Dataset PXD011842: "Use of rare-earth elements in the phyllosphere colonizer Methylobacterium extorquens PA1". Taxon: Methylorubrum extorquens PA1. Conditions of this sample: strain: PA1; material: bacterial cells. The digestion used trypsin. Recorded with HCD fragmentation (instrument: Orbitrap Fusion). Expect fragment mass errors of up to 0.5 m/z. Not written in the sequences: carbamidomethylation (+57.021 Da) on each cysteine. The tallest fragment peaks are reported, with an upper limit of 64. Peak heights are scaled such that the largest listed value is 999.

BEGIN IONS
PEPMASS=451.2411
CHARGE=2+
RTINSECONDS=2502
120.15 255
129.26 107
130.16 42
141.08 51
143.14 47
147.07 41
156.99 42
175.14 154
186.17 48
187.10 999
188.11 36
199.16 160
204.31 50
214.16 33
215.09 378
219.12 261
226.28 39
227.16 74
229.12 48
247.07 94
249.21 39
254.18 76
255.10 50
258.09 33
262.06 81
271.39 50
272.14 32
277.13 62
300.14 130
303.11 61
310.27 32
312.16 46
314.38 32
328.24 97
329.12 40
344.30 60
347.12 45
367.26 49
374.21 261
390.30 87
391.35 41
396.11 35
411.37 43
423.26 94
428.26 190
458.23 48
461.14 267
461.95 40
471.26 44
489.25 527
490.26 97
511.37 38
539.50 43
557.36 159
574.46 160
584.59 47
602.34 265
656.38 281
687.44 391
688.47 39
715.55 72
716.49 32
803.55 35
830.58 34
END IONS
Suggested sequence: ADLLDAAGR [0.99]
PTMs: none
Monoisotopic mass: 900.4665 Da
Mass error: +1.3 ppm
Bonds covered: 6 of 8
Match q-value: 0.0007
Order not shown by the fragments: A1-D2, A7-G8
What each peak is:
ion	m/z
y1+	175.14
y3+	303.11
y4+	374.21
y5+	489.25
y6+	602.34
b2+	187.10
b3+	300.14
y2-H2O+	214.16
y2-NH3+	215.09
y5-H2O+	471.26
y5+ isotope	490.26